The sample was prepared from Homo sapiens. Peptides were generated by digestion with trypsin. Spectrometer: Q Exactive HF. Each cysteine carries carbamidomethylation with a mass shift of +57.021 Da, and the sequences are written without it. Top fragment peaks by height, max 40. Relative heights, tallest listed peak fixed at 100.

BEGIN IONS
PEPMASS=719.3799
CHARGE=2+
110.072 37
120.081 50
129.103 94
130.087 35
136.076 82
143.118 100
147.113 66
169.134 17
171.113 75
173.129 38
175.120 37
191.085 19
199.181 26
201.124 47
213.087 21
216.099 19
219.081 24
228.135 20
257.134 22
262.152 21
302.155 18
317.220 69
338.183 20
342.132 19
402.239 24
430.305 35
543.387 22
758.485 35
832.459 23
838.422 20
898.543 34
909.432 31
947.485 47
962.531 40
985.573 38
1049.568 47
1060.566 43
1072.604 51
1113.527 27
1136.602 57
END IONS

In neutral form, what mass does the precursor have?
The expression (m/z − 1.00728) × 2 evaluates to 1436.745 Da.

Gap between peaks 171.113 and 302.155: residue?
The peaks are 131.042 apart, matching methionine (M) with residue mass 131.040.

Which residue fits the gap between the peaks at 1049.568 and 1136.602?
Between the peaks lies a gap of 87.034, matching serine (S), for which the residue mass is 87.032.

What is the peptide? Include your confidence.
GLMSSGM[Oxidation]SQLIGLK (secure)

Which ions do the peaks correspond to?
129.10 → y1-H2O
130.09 → y1-NH3
143.12 → a2
147.11 → y1
171.11 → b2
302.16 → b3
317.22 → y3
430.31 → y4
543.39 → y5
758.49 → y7
898.54 → y9-CH4SO
962.53 → y9
985.57 → y10-CH4SO
1049.57 → y10
1072.60 → y11-CH4SO
1136.60 → y11

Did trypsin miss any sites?
No site was missed.

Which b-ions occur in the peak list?
b2 and b3.